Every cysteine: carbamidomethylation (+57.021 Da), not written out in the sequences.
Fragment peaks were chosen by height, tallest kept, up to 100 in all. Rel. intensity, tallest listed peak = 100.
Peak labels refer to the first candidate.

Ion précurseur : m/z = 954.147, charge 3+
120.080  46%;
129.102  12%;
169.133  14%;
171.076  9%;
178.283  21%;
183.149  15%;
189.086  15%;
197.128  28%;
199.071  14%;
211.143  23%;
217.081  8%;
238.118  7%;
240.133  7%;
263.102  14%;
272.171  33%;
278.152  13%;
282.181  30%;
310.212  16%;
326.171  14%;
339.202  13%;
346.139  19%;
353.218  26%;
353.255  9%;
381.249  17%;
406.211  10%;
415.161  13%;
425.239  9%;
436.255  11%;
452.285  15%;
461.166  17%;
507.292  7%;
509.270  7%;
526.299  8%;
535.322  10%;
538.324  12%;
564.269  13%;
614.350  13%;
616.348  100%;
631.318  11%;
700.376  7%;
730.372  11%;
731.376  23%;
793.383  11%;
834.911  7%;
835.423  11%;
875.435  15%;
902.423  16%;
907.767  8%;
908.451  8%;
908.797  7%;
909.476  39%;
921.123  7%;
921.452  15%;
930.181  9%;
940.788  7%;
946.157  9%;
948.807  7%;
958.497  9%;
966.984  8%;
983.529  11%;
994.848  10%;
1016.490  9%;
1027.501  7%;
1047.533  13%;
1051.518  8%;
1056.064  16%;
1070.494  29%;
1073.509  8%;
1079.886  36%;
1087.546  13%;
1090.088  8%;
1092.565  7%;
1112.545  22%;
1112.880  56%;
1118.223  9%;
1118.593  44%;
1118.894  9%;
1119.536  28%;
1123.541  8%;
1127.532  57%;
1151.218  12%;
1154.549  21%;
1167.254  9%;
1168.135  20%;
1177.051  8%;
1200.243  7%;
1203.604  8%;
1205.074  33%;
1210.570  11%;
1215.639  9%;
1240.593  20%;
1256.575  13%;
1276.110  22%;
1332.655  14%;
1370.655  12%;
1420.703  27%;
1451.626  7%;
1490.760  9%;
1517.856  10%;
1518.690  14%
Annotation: y2 278.152 | y3 406.211 | y5 616.348 | y6 731.376 | y8 958.497 | y9 1087.546 | y10 1215.639 | y12 1490.760 | y20^2+ 1154.549 | y21^2+ 1205.074 | y22^2+ 1240.593 | y23^2+ 1276.110 | y24^2+ 1332.655 | y25^3+ 921.123 | b2 197.128 | b3 310.212 | b4 381.249 | b5 452.285 | b14 1370.655 | y1-18 129.102 | b6-18 535.322 | b12-18 1092.565 | a2 169.133 | a4 353.255 | int. PLA 282.181 | int. DPL 326.171 | int. PLQ 339.202 | int. PLAA 353.218 | int. VDPL 425.239 | Imm-F 120.080 | y25^3+ isotope 921.452
Peptide call: VPLAATAGLNSDEMFQKEQVDPLQMK
Certainty: high
Chemical formula: C124H202N32O41S2
Matched intensity: 37%
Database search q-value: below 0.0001
Source protein: Microtubule-actin cross-linking factor 1, isoforms 6/7 (MACF1, O94854)
Species: Homo sapiens
Measured neutral mass: 2859.419 Da
Residues whose order the peaks leave open: A7-M14, F15-Q16, Q19-V20, P22-L23, M25-K26

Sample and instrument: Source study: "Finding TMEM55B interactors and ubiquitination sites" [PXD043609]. Sample organism: Homo sapiens. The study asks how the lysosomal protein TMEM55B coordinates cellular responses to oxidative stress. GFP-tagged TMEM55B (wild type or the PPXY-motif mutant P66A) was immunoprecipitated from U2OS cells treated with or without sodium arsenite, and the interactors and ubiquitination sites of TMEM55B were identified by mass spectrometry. The sample: strain: U2OS; material: cells; genotype: overexpression of TMEM55B-GFP; extract: GFP immunoprecipitation, gel bands. The digestion used trypsin. Instrument: Orbitrap Fusion Lumos (fragmentation by HCD).